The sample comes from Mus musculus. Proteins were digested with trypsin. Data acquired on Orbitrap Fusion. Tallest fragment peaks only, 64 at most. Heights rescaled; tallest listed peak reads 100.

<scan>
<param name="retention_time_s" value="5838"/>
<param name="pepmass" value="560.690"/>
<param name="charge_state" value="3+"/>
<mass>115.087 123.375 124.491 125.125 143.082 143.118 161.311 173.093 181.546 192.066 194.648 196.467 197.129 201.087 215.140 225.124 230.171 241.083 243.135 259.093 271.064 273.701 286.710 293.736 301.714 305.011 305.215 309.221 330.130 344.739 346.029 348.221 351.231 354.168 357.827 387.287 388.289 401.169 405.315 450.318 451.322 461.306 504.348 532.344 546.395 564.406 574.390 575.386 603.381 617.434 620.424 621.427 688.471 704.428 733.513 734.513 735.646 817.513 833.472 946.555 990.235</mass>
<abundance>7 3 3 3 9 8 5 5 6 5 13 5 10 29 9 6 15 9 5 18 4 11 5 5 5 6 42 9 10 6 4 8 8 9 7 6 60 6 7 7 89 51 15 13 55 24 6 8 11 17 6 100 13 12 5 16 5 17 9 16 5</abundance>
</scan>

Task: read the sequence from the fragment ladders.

Charge 3+ and m/z 560.690 put the neutral mass of the precursor at 1679.048 Da.

y ions: C-terminus first, starting mass water plus a proton (19.018):
y1 451.322: +432.304 = K(+304.21)
y2 564.406: +113.084 = L/I
y3 621.427: +57.021 = G
y4 734.513: +113.086 = L/I
Final y -> MH+: 945.54 = an open gap

The b series goes from the N-terminus, and its starting value is a proton (1.007):
b2 546.395: +545.388 = tentatively K(+304.21) + L/I, order unknown
b3 617.434: +71.039 = A
b4 688.471: +71.037 = A
b5 817.513: +129.042 = E
b6 946.555: +129.042 = E

These steps get as far as [545.388 Da]AAEELGLK[+304.2071], leaving the gaps open. Leu and Ile weigh the same, so both are written L.

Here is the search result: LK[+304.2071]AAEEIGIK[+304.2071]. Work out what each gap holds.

LK[+304.2071] weighs 545.386, for the gap of 545.388.
The whole peptide comes to 1679.048 Da, against 1679.048 measured.

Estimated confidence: secure, 99%
Fragment ions: y1 +K[+304.2071] 451.322, y2 +I 564.406, y3 +G 621.427, y4 +I 734.513, b2 +LK[+304.2071] 546.395, b2^2+ 273.701, b3 +A 617.434, b3^2+ 309.221, b4 +A 688.471, b4^2+ 344.739, b5 +E 817.513, b6 +E 946.555, int. AA-CO 115.087, int. AA 143.082, int. AE-CO 173.093, int. AE 201.087, int. EI-CO 215.140, int. EI-H2O 225.124, int. EE-H2O 241.083, int. EI 243.135, int. EE 259.093, int. AEE 330.130, int. AAEE 401.169, int. K[+304.2071]A 504.348, int. K[+304.2071]AA 575.386, int. K[+304.2071]AAE 704.428, intact tag 305.215